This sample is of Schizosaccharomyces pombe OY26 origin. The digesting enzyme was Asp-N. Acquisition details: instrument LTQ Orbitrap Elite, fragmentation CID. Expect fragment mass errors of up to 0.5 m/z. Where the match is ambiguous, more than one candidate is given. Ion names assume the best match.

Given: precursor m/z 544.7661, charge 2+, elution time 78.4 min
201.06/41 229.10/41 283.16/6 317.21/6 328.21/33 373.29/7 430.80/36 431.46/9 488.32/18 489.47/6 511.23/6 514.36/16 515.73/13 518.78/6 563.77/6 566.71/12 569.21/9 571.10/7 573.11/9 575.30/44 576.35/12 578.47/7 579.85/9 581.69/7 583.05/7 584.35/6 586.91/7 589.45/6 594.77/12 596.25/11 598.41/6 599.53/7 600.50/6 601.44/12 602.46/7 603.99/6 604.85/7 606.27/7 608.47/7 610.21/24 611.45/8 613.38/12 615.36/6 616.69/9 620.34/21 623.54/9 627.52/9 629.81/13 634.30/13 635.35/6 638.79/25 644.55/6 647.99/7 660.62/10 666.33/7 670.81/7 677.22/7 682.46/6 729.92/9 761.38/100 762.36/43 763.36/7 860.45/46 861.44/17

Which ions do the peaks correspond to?
373.29,y3
488.32,y4
575.30,y5
761.38,y6
860.45,y7
430.80,y7++
229.10,b2
328.21,b3
514.36,b4
601.44,b5
201.06,a2
489.47,y4 isotope
576.35,y5 isotope
762.36,y6 isotope
861.44,y7 isotope

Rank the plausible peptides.
1. DLVWSDPEK 0.99

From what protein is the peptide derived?
Serine/threonine-protein phosphatase PP1-2 (sds21, P23880), residues 199 to 207.

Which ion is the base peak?
At m/z 761.38 the ion is y6, which denotes the last 6 residues (WSDPEK), charge 1+.

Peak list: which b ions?
b2, b3, b4 and b5.